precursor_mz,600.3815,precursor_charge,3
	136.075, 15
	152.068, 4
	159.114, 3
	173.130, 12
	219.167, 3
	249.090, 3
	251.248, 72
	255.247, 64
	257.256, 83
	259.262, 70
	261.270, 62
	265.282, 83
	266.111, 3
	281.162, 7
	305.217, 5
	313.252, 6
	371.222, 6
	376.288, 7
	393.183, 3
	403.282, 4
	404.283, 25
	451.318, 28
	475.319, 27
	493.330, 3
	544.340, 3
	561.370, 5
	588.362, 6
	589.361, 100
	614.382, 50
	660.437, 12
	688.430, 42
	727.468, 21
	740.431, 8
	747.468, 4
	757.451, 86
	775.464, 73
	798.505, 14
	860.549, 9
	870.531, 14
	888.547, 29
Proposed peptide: (+304.21)-VANVSLLALYK(+304.21)
Assignment confidence: secure, 99%
Mods: a TMTpro tag on the N-terminus and a TMTpro tag on K11
Molecular formula: C72[13C]14H145N15[15N]4O21
Mass error: +0.7 ppm
Bond coverage: 10 of 10
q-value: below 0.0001
Observed mass: 1798.123 Da
Order taken from the database: none
Peak identities:
136.075  imm. Y
376.288  a1
404.283  b1
451.318  y1
475.319  b2
561.370  a3
589.361  b3
614.382  y2
660.437  a4
688.430  b4
727.468  y3
747.468  a5
757.451  b5-18
775.464  b5
798.505  y4
860.549  a6
870.531  b6-18
888.547  b6

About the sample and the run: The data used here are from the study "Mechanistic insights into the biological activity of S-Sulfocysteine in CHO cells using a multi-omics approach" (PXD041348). This sample is of Cricetulus griseus origin. Sample conditions: run type: fraction series; strain: CHO-K1 GS; material: cells; extract: tryptic peptides, high pH reversed-phase fraction; fraction: fraction 4. For digestion, trypsin was used. The instrument in this experiment was timsTOF Pro.